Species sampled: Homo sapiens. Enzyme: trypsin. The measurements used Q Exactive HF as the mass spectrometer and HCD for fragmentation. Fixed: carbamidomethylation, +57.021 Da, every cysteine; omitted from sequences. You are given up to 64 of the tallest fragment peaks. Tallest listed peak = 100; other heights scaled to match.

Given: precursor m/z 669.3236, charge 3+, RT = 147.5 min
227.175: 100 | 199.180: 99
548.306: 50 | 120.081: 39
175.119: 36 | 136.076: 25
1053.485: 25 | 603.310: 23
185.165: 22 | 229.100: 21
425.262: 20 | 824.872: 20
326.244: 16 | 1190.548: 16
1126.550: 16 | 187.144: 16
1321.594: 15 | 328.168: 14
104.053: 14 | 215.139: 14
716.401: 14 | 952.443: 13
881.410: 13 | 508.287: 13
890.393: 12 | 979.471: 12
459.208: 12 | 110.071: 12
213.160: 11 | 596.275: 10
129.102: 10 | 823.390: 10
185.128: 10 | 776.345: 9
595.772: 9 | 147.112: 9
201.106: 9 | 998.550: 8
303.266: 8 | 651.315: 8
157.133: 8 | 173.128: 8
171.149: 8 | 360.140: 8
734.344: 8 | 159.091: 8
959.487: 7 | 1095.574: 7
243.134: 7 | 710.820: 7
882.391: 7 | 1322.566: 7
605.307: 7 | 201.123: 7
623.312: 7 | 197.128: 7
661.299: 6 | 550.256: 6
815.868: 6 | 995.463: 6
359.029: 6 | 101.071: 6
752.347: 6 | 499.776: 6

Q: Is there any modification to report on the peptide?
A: None to report.

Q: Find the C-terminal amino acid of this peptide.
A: Arginine, symbol R.

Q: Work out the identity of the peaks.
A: 175.119 (y1); 508.287 (y4); 623.312 (y5); 752.347 (y6); 823.390 (y7); 952.443 (y8); 1053.485 (y9); 1190.548 (y10); 595.772 (y10++); 1321.594 (y11); 661.299 (y11++); 710.820 (y12++); 776.345 (y13++); 824.872 (y14++); 550.256 (y14+++); 890.393 (y15++); 227.175 (b2); 605.307 (y5-H2O); 734.344 (y6-H2O); 815.868 (y14-H2O++); 199.180 (a2); 201.106 (int(MP-CO)); 229.100 (int(MP)); 328.168 (int(PMV)); 360.140 (int(MPM)); 459.208 (int(MPMV)); 104.053 (M immonium); 110.071 (H immonium); 120.081 (F immonium); 596.275 (y10++ isotope)

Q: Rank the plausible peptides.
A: IIMPMVMHTEAEDVSFR
Estimated confidence: very high, 99%